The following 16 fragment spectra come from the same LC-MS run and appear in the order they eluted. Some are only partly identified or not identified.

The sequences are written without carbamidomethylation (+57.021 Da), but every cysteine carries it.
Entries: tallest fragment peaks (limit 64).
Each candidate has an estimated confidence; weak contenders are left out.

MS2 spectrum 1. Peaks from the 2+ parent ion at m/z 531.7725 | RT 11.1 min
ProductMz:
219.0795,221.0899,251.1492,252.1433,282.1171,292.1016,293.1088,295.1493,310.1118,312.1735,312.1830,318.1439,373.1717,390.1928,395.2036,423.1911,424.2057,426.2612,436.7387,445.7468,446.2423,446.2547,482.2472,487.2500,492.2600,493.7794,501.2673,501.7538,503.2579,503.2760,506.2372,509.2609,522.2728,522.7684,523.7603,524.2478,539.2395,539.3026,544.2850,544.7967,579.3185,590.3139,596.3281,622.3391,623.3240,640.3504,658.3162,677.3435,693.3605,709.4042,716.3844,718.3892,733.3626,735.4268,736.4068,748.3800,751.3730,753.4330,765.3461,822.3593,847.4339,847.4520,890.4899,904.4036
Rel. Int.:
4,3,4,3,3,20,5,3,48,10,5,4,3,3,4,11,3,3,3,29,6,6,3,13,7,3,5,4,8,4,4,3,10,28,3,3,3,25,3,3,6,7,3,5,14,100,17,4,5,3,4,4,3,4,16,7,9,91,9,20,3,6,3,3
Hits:
* HGEVGSALHR	60%
Measured neutral mass: 1061.530 Da
Ion assignments: y6 640.3504, p-H2O 2+ 522.7684, y6-NH3 623.3240, b4 423.1911, y2 312.1735, b8 751.3730, y6-H2O 622.3391, a4 395.2036, y2-NH3 295.1493, b8-H2O 733.3626, EVGS internal 373.1717

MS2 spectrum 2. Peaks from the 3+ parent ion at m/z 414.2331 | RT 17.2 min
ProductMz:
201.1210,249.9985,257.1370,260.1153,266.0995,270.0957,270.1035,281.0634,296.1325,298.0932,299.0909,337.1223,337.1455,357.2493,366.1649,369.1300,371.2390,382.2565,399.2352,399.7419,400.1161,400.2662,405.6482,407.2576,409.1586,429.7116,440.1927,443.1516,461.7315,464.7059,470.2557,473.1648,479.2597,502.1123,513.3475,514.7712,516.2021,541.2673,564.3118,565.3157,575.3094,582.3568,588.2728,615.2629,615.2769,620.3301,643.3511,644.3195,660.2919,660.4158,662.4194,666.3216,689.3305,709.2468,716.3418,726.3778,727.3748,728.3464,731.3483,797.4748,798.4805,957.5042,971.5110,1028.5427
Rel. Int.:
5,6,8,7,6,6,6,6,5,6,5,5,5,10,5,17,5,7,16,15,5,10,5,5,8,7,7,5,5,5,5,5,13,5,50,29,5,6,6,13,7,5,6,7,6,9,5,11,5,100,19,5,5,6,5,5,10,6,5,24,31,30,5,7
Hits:
* IVACHFIKPR	99%
Molecular formula: C57H93N17O12S
Mass error: -10.9 ppm
Intensity explained: 49%
Measured neutral mass: 1239.677 Da
Ion assignments: y5 660.4158, y4 513.3475, y7 957.5042, y8 2+ 514.7712, y6 797.4748, ACH internal 369.1300, y6 2+ 399.2352, y7 2+ 479.2597, y3 400.2662, y8 1028.5427, y3-H2O 382.2565, y9 2+ 564.3118, b6 728.3464, CH internal 298.0932, ACHF internal 516.2021

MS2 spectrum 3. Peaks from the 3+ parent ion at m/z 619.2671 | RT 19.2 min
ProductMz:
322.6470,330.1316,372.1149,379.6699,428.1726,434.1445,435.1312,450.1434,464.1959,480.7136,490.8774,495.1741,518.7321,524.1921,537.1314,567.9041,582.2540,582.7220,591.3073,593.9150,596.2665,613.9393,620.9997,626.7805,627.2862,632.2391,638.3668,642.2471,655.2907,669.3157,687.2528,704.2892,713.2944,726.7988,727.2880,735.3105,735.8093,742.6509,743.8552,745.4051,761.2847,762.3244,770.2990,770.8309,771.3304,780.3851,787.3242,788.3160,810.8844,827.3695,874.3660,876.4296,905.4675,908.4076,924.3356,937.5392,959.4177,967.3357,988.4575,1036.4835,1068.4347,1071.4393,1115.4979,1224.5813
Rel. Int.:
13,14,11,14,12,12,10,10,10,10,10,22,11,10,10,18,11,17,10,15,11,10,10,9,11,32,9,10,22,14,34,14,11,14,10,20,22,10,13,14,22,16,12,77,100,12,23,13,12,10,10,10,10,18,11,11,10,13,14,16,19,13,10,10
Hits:
* DSIACGHQLIEHCCR	99%
Molecular formula: C73H118N26O25S3
Mass error: -6.9 ppm
Intensity explained: 40%
Measured neutral mass: 1854.779 Da
Ion assignments: y12 2+ iso1 771.3304, y12 2+ 770.8309, y4 632.2391, y10 2+ 655.2907, y11 2+ iso1 735.8093, y5 761.2847, y3 495.1741, y11 2+ 735.3105, y12-NH3 2+ 762.3244, y11-NH3 2+ 726.7988, y9 2+ iso1 627.2862, y13 2+ 827.3695, y8 1115.4979, b11 1224.5813, y6 874.3660, y9 2+ 626.7805
Likely also present: HPECYVCTDCGTNLK [z=3] - b4 524.1921, b5 687.2528, y8 908.4076, y9 1068.4347

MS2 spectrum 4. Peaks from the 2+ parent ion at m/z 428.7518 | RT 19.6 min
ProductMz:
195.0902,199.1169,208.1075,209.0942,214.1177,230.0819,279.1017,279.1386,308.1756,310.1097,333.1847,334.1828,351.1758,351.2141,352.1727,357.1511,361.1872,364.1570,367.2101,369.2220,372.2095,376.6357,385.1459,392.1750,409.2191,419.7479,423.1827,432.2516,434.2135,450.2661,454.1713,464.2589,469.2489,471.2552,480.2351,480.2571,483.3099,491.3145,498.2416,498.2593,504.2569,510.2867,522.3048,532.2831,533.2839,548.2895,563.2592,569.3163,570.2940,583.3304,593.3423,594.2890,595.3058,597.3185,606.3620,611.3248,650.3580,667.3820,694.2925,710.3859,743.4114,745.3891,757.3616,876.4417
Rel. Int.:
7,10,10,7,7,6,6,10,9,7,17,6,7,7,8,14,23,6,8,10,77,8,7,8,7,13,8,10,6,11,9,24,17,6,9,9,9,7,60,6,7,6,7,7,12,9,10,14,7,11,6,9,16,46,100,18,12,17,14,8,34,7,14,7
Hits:
* IHGVGFVK	99%
Molecular formula: C41H65N11O9
Mass error: -8.9 ppm
Intensity explained: 35%
Measured neutral mass: 855.489 Da
Ion assignments: y6 606.3620, y7 2+ 372.2095, y7 743.4114, b5 464.2589, b6 611.3248, p-H2O 2+ 419.7479, y4 450.2661, a6 583.3304, b7 710.3859, GVG internal 214.1177, HGVG internal 351.1758

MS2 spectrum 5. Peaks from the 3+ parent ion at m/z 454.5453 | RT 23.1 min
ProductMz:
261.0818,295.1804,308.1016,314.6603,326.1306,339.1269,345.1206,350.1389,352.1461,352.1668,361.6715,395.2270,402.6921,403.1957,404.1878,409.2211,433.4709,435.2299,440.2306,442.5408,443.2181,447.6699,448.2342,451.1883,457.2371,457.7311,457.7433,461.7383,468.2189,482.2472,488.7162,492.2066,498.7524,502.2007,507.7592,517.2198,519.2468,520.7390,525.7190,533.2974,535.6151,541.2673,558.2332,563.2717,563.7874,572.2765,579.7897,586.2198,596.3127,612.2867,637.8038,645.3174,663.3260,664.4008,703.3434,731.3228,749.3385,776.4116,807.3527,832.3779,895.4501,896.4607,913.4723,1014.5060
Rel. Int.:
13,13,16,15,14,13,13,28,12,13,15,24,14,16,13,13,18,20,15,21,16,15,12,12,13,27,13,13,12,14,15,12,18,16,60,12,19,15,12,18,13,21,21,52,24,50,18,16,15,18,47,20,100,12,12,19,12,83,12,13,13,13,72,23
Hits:
* SMETHIMHTFK	99%
Molecular formula: C59H92N16O17S2
Mass error: -9.3 ppm
Intensity explained: 51%
Measured neutral mass: 1360.614 Da
Ion assignments: y5 663.3260, y6 776.4116, y7 913.4723, y8 2+ 507.7592, y9-H2O 2+ 563.2717, y9 2+ 572.2765, y10 2+ 637.8038, y3 395.2270, y8 1014.5060, a5 558.2332, y5-H2O 645.3174, HIMH internal 519.2468, y8-H2O 2+ 498.7524, b5 586.2198, y7 2+ iso1 457.7433, y7-NH3 896.4607, y7-H2O 895.4501, y7 2+ 457.2371, MHTF internal 517.2198, y7-H2O 2+ 448.2342, b9-H2O 2+ 525.7190

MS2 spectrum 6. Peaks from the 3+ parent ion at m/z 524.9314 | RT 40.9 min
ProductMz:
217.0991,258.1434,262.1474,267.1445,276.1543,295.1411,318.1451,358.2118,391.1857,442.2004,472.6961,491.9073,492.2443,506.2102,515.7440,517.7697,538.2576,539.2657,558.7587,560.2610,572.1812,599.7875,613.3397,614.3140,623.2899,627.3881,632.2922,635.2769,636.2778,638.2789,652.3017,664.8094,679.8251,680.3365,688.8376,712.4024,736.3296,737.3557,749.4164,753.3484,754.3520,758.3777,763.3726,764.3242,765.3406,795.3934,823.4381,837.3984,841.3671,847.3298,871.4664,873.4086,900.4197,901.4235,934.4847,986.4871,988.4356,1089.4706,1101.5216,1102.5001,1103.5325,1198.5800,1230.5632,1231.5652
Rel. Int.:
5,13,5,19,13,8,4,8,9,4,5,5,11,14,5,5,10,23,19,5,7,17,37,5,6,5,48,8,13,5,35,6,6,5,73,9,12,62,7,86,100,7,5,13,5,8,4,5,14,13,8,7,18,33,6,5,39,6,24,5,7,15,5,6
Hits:
* VPLFIRPEDDDEK	99%
Molecular formula: C70H109N17O24
Mass error: -6.8 ppm
Intensity explained: 30%
Measured neutral mass: 1571.772 Da
Ion assignments: y11 2+ 688.8376, y12 2+ 737.3557, y10 2+ 632.2922, y9 2+ 558.7587, y4 506.2102, y2-H2O 258.1434, y2 276.1543, y7 847.3298, y3 391.1857, PLF internal 358.2118, PEDDD internal 572.1812, y10-H2O 2+ 623.2899, y11-H2O 2+ 679.8251, y12 3+ 491.9073, y11-NH3 2+ 680.3365
Likely also present: FFTNFESR [z=2] - b2 295.1411, y4 538.2576, y5 652.3017, y6 753.3484, y7 900.4197

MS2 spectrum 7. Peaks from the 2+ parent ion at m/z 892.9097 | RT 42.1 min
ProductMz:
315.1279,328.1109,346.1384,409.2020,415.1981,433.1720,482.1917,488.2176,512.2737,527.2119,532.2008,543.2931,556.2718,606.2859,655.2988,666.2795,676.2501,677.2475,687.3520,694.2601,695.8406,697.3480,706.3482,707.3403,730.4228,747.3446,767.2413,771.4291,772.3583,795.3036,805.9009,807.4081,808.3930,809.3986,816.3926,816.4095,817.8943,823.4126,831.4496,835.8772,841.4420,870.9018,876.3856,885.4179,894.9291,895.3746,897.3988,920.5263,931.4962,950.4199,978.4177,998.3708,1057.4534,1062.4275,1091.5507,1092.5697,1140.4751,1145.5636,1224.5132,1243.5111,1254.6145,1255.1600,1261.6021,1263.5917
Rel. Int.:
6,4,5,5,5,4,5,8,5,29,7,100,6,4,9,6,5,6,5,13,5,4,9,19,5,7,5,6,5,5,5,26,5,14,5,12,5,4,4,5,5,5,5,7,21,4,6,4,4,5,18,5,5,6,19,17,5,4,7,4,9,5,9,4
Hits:
* GQESEYGNITYPPAMK	90%
Molecular formula: C78H117N19O27S
Mass error: -2.2 ppm
Intensity explained: 40%
Measured neutral mass: 1783.805 Da
Ion assignments: y5 543.2931, y7 807.4081, y10 1091.5507, b9 978.4177, b6 694.2601, y6 706.3482, y11 1254.6145, b11-H2O 1224.5132, b10-NH3 1062.4275, b6-NH3 677.2475, b3 315.1279, a9 950.4199, b6-H2O 676.2501

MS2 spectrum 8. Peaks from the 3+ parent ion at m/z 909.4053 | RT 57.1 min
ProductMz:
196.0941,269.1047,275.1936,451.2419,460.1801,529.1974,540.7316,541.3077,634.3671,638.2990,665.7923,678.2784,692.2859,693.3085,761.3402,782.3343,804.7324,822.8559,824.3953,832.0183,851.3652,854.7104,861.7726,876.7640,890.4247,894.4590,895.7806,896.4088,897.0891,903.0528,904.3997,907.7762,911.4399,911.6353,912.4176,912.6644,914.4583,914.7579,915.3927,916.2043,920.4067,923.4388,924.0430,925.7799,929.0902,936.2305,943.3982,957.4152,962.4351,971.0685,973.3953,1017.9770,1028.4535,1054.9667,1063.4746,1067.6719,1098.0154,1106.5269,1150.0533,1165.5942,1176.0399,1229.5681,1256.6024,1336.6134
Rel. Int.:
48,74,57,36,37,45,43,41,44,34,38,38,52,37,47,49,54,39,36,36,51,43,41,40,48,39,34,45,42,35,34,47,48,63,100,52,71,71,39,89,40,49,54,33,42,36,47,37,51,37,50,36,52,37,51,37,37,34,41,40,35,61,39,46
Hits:
* MHCSGLAWHPDVATQMVLASEDDR	60%
Measured neutral mass: 2725.194 Da
Ion assignments: b2 269.1047, y22 2+ 1229.5681, y6 692.2859, b8 943.3982, b9 2+ 540.7316, b18 2+ 1017.9770

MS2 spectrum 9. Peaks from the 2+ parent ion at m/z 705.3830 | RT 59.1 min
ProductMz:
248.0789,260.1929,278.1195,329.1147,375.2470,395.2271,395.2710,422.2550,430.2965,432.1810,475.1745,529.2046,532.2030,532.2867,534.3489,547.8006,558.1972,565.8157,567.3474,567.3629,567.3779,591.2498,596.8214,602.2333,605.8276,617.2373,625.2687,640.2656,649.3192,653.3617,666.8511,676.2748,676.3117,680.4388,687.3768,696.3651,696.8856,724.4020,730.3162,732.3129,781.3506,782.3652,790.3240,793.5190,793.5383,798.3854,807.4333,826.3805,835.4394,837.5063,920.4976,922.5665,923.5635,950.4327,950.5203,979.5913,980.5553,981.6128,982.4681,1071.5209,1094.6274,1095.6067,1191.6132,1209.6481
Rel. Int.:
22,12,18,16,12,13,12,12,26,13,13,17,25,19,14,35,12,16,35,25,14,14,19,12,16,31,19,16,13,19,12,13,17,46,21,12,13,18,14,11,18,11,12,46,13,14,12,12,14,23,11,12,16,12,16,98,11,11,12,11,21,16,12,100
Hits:
* SIDDGELLHGILK	99%
Molecular formula: C62H104N16O21
Mass error: -3.4 ppm
Intensity explained: 41%
Measured neutral mass: 1408.751 Da
Ion assignments: y11 1209.6481, y9 979.5913, y6 680.4388, y10 2+ 547.8006, b6 617.2373, y4 430.2965, y5 567.3629, y10 1094.6274, y12-NH3 2+ 653.3617, y11-NH3 2+ 596.8214, b7 730.3162, p-NH3 2+ 696.8856, y7 793.5383, p-H2O 2+ 696.3651, y8 922.5665, y2 260.1929, y11-H2O 1191.6132

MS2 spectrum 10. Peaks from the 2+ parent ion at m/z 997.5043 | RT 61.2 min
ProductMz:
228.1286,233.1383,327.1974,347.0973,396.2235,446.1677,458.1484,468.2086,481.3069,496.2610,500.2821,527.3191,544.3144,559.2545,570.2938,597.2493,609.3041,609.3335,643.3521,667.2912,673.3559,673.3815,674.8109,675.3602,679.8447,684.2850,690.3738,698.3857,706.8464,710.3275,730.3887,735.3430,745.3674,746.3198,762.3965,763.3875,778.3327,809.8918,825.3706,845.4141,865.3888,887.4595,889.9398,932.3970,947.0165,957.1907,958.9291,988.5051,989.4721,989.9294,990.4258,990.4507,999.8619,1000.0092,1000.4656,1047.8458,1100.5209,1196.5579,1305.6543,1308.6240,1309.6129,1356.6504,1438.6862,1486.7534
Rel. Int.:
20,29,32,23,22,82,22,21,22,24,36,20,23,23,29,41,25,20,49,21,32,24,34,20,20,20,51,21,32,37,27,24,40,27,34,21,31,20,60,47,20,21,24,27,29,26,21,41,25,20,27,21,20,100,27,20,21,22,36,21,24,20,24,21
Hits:
* QVVSIYGSCLDVELQQR	90%
Molecular formula: C85H140N24O29S
Mass error: +0.1 ppm
Intensity explained: 14%
Measured neutral mass: 1992.994 Da
Ion assignments: b6 690.3738, p-H2O 2+ 988.5051, y5 673.3559, b3 327.1974, y4 544.3144, b4-H2O 396.2235, y7 887.4595, b5 527.3191, b2 228.1286

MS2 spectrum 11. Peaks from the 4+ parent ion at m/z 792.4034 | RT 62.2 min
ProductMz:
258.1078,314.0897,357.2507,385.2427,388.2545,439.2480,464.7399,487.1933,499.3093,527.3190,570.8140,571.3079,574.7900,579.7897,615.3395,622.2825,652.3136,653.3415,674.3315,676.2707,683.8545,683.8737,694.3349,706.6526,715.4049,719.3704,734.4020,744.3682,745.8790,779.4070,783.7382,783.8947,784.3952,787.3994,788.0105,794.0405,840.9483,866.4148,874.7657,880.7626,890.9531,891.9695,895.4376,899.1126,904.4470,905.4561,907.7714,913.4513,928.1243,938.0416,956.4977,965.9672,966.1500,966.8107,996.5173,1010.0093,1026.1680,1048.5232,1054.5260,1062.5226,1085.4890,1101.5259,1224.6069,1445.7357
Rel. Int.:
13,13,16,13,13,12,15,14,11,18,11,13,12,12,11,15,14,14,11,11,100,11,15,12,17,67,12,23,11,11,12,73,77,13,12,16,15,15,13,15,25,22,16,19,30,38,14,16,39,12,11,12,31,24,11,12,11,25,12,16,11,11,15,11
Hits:
* SALIAALCDKDVETLEAPEGRPDSGVPSLR	90%
Molecular formula: C134H224N38O48S
Mass error: -4.1 ppm
Intensity explained: 47%
Measured neutral mass: 3165.584 Da
Ion assignments: y13 2+ 683.8545, y15 2+ iso1 784.3952, y15 2+ 783.8947, y14 2+ 719.3704, y26 3+ 928.1243, y25 3+ 904.4470, y17 2+ 890.9531, b14 2+ 744.3682, b26 3+ 899.1126, b6 527.3190, y7 715.4049, y20 2+ 1062.5226, a4 357.2507, y24 3+ 880.7626, b4 385.2427, b11 2+ 579.7897, y11 2+ 570.8140, y19-NH3 2+ 996.5173

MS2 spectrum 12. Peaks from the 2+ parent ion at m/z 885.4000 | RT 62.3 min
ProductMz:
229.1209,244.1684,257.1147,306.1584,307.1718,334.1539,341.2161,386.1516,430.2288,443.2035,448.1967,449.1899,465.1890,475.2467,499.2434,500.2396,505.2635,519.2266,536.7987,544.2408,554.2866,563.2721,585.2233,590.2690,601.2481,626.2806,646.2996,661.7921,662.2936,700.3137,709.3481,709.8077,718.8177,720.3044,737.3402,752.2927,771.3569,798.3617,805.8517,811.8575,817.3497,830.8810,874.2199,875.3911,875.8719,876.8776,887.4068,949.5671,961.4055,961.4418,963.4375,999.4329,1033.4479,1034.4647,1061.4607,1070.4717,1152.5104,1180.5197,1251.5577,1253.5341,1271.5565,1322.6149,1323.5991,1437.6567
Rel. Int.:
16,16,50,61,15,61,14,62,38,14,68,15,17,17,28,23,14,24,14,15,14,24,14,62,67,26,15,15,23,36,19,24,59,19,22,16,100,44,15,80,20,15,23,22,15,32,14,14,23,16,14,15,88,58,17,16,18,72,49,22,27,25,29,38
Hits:
* FWNAAFFDAVHCER	99%
Molecular formula: C82H108N22O21S
Mass error: +4.2 ppm
Intensity explained: 55%
Measured neutral mass: 1768.785 Da
Ion assignments: y6 771.3569, y8 1033.4479, y13 2+ 811.8575, y9 1180.5197, b3 448.1967, y4 601.2481, b5 590.2690, a2 306.1584, b2 334.1539, y12 2+ 718.8177, y10 1251.5577, y5 700.3137, p-NH3 2+ 876.8776, y10 2+ 626.2806, b4 519.2266, y12-H2O 2+ 709.8077, y11 2+ iso1 662.2936, b6 737.3402, b6-NH3 720.3044, a6 709.3481, b10-NH3 1152.5104, b9 1070.4717, b8 999.4329, y11 2+ 661.7921, WNAA internal 443.2035

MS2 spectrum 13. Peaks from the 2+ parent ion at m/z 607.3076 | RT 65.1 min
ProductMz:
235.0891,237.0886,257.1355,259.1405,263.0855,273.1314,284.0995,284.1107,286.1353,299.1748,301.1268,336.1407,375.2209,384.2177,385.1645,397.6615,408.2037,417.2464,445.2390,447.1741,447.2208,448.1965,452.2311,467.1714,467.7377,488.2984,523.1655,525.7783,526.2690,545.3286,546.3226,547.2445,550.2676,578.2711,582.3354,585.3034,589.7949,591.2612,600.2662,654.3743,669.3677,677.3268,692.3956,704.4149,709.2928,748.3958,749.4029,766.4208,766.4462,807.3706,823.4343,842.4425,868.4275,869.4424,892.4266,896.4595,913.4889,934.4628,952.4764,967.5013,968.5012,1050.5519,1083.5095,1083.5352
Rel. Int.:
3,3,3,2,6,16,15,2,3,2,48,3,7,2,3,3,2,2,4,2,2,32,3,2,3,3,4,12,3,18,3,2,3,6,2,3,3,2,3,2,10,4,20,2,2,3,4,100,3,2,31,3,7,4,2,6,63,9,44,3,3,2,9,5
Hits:
* YHFPSLFFR	99%
Molecular formula: C62H80N14O12
Mass error: -6.1 ppm
Intensity explained: 52%
Measured neutral mass: 1212.601 Da
Ion assignments: y6 766.4208, y7 913.4889, b2 301.1268, b3 448.1965, b4 2+ 273.1314, y8 2+ 525.7783, y5 669.3677, y7-NH3 896.4595, FPSL internal 445.2390, y6-NH3 749.4029, y3-NH3 452.2311, y4 582.3354, b7 892.4266, y8 1050.5519

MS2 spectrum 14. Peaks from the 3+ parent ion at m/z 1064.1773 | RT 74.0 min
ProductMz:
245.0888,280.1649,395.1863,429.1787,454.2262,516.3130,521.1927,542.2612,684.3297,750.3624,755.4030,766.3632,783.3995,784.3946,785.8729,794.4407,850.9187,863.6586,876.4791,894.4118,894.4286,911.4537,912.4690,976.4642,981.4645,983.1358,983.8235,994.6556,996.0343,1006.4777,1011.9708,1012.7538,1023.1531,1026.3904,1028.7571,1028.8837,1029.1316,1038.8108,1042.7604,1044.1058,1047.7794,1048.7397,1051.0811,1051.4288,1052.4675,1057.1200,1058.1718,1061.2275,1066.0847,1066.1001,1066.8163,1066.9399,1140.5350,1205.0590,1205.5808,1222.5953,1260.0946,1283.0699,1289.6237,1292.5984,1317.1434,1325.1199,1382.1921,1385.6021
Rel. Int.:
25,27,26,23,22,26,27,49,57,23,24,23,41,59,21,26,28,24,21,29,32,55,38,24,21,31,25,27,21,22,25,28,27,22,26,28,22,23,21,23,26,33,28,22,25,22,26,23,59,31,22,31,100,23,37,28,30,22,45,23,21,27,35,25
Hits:
* NEGQLAAVQPDVPHGGQSSSPTALWDMLER	90%
Molecular formula: C136H212N40O47S
Mass error: -1.5 ppm
Intensity explained: 32%
Measured neutral mass: 3189.510 Da
Ion assignments: y21 2+ 1140.5350, b7 684.3297, b9 911.4537, b5 542.2612, y24 2+ 1289.6237, b8 783.3995, b12-NH3 1205.5808, b9-NH3 894.4286, b12 1222.5953, y25 2+ 1325.1199, p-H2O 3+ 1058.1718, a8 755.4030, y18-NH3 2+ 976.4642, b4 429.1787, b8-NH3 766.3632, b16 2+ 785.8729

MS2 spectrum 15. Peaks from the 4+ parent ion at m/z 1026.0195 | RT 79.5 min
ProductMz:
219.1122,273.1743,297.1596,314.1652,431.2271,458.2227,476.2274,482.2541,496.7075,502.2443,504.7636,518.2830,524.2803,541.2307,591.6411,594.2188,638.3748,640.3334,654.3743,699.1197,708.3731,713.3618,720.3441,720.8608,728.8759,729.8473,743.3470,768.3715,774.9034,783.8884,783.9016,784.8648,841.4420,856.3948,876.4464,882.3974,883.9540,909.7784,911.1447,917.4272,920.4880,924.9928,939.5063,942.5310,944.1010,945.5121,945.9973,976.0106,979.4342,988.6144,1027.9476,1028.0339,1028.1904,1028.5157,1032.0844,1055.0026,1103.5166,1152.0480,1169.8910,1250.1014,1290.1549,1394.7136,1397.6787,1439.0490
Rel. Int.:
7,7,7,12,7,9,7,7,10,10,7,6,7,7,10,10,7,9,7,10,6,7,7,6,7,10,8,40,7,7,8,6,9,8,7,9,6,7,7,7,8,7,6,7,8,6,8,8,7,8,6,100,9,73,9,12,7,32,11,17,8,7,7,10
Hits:
* EALNIIGDISTSTVSTPVPPPVDDTWLQSASSHSPTPQR	60%
Measured neutral mass: 4100.049 Da
Ion assignments: y21 3+ 768.3715, y21 2+ 1152.0480, y23 2+ 1250.1014, y19 2+ 1055.0026, b3 314.1652, y9-NH3 979.4342, y20 2+ 1103.5166, b6 654.3743, b14-NH3 1397.6787, b9 939.5063

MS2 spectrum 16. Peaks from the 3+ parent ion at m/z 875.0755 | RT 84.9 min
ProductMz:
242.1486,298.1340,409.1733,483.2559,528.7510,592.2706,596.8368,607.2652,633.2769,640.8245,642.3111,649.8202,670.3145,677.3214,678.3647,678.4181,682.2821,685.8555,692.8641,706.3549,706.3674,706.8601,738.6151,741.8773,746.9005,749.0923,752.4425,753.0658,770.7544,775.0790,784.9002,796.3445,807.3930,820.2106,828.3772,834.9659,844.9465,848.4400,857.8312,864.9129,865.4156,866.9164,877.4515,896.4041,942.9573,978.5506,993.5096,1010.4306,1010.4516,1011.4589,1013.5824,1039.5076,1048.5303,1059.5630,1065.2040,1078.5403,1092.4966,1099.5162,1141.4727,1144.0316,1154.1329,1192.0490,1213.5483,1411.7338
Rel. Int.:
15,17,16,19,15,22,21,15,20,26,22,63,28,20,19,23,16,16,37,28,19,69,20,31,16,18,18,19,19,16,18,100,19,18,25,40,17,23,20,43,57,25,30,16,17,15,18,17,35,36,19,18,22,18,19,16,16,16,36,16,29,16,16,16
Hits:
* LQSLSNHLFEELAMDVYDEVDR	90%
Molecular formula: C114H175N29O40S
Mass error: -8.6 ppm
Intensity explained: 33%
Measured neutral mass: 2622.205 Da
Ion assignments: y6 796.3445, b11 2+ 649.8202, b15 2+ iso1 865.4156, b15 2+ 864.9129, y8 iso1 1011.4589, y9 1141.4727, y8 1010.4516, b13 2+ 741.8773, b11-H2O 2+ 640.8245, y5 633.2769, b14 2+ 807.3930, b12 2+ 706.3674, b12 1411.7338, b2 242.1486

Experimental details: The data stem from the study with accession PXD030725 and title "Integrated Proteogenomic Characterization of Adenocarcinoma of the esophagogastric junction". Organism(s): Homo sapiens. Proteomic and phosphoproteomic profiling of esophagogastric junction adenocarcinoma tumors and paired normal adjacent tissues from patients. The design supports tumor versus normal adjacent tissue comparisons and comparison of proteomic subtypes among tumors. The digesting enzyme was trypsin. The mass spectrometer used for acquisition was autoflex.